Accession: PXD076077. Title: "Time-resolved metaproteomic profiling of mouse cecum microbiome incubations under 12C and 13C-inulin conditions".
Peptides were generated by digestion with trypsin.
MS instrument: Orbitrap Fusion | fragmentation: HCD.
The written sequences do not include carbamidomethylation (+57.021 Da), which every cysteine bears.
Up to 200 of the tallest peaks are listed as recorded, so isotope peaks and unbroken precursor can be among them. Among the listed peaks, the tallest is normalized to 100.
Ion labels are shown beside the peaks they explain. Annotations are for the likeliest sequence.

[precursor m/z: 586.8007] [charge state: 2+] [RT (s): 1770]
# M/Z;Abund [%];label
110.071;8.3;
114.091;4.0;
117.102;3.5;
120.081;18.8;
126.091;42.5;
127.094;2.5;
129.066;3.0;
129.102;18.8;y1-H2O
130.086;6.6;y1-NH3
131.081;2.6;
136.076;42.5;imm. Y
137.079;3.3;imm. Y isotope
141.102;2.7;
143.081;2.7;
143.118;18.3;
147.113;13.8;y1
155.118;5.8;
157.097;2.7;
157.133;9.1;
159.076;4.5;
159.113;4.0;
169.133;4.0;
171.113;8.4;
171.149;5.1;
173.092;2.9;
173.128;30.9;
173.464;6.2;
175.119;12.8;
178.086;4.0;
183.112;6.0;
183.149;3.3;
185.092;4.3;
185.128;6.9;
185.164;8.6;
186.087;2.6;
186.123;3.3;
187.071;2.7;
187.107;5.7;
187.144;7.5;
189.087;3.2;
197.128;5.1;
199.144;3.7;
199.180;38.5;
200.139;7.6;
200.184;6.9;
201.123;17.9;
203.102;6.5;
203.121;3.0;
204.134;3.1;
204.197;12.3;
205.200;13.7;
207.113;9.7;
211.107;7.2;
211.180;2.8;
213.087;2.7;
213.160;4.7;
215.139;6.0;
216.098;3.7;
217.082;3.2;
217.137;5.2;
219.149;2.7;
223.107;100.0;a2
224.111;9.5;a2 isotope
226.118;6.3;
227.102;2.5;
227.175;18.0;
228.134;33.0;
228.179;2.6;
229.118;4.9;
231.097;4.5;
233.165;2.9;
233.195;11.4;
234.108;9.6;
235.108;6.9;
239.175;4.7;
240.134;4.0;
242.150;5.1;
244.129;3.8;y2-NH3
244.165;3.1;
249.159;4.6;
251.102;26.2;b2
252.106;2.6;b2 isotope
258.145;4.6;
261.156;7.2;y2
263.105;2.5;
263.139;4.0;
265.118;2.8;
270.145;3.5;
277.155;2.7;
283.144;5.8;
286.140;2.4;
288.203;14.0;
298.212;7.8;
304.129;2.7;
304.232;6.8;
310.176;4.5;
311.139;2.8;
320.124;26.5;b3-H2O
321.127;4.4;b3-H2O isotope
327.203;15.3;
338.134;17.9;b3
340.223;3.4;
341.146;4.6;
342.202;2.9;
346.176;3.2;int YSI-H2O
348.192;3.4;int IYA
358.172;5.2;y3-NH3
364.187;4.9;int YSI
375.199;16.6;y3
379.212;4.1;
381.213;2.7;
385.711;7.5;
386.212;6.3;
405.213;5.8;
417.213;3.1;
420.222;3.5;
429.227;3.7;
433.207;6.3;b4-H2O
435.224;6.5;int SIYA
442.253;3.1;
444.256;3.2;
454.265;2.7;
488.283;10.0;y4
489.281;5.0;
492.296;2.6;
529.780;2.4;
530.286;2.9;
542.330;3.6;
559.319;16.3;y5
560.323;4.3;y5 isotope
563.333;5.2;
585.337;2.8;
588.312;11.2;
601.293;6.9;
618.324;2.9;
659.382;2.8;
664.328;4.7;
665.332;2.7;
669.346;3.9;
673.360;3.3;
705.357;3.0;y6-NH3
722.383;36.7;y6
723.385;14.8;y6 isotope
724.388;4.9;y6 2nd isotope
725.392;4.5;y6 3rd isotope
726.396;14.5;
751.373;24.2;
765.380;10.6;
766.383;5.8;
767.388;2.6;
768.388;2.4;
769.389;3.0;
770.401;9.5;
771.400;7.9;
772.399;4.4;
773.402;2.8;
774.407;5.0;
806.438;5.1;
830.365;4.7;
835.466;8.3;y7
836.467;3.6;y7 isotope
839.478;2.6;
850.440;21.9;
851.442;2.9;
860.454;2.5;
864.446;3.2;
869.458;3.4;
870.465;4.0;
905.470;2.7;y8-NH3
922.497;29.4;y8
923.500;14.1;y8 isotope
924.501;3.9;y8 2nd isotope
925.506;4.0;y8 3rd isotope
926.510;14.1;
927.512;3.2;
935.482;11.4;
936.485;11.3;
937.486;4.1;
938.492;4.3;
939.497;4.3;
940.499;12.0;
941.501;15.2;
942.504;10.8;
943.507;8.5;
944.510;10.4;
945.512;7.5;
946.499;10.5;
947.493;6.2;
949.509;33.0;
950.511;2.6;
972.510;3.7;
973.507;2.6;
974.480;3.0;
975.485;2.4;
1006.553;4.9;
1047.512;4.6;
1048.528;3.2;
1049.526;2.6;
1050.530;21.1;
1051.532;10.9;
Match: SYSIYAINNK
Confidence in the match: near certain
Mods: none | Formula: C53H81N13O17 | Theoretical neutral mass: 1171.5873 Da | Precursor error: -0.4 ppm | Explained intensity: 30% | Bonds covered: 8 of 9 | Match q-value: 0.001 | Precursor neutral mass: 1171.587 Da | Cleavage: one end was not made by the enzyme | Order not fixed by the main ion series: S1-Y2